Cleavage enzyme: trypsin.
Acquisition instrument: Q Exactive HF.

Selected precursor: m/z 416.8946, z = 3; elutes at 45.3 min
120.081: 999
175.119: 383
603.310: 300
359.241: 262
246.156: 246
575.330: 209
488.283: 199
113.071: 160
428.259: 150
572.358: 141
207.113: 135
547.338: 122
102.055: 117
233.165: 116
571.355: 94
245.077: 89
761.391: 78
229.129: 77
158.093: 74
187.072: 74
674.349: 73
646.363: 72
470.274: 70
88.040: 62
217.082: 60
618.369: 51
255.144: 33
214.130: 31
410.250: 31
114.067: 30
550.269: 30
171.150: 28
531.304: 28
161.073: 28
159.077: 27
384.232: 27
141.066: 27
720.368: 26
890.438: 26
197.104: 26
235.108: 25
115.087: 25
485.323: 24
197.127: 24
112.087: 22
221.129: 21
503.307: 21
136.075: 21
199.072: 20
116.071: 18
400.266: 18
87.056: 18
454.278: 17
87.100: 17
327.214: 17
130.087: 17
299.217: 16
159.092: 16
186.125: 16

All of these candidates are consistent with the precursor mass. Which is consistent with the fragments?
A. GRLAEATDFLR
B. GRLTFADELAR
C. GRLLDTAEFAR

Answer: B
The matched b and y ions number 3 for A, 13 for B and 4 for C.

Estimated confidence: 0.99
Matched peaks:
imm(F): 120.081
y1: 175.119
y5: 603.310
y3: 359.241
y2: 246.156
b5: 575.330
y4: 488.283
b4: 428.259
a5: 547.338
imm(E): 102.055
int(DE): 245.077
b7: 761.391
y2-NH3: 229.129
y1-NH3: 158.093
int(AD): 187.072
y6: 674.349
b6: 646.363
y4-H2O: 470.274
imm(D): 88.040
int(DE-CO): 217.082
a6: 618.369
b2: 214.130
b4-H2O: 410.250
int(AD-CO): 159.077
b8: 890.438
b2-NH3: 197.104
imm(R-NH3): 112.087
a4: 400.266
b3: 327.214
a3: 299.217